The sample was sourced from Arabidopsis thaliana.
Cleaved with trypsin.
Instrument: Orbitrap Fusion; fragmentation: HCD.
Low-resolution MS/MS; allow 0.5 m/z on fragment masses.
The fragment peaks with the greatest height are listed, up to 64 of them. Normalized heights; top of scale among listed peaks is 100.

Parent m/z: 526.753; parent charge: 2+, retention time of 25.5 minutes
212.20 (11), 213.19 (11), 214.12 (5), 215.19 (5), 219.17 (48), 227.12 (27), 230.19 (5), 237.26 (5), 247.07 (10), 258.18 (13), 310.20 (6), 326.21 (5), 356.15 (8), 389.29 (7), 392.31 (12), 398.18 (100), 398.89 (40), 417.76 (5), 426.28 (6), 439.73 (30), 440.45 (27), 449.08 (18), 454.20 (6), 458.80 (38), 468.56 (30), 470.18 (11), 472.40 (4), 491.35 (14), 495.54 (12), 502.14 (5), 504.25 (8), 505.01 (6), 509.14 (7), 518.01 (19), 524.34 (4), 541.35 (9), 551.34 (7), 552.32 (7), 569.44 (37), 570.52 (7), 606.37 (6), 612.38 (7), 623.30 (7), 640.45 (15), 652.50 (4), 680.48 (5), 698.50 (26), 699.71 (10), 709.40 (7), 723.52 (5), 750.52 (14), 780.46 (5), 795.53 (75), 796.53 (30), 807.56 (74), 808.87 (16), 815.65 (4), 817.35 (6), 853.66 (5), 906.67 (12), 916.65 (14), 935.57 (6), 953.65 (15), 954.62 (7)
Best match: VGTPEENVAH 99%
PTMs: none
Formula: C44H69N13O17
Calculated mass: 1051.4934 Da
Explained intensity: 43%
Bond coverage: 8 of 9
Neutral mass: 1051.491 Da
Peptide ends: one end was not made by the enzyme
Residues the ladder does not order: A9-H10
Assigned peaks: y2 (227.12), a3 (230.19), b3 (258.18), y3 (326.21), y7^2+ (398.18), y4 (440.45), y8^2+ (449.08), p-H2O^2+ (518.01), y5-H2O (551.34), y5 (569.44), y5 isotope (570.52), y6-H2O (680.48), y6 (698.50), b7-H2O (709.40), y7 (795.53), y7 isotope (796.53), y9-H2O (935.57), y9 (953.65), y9 isotope (954.62)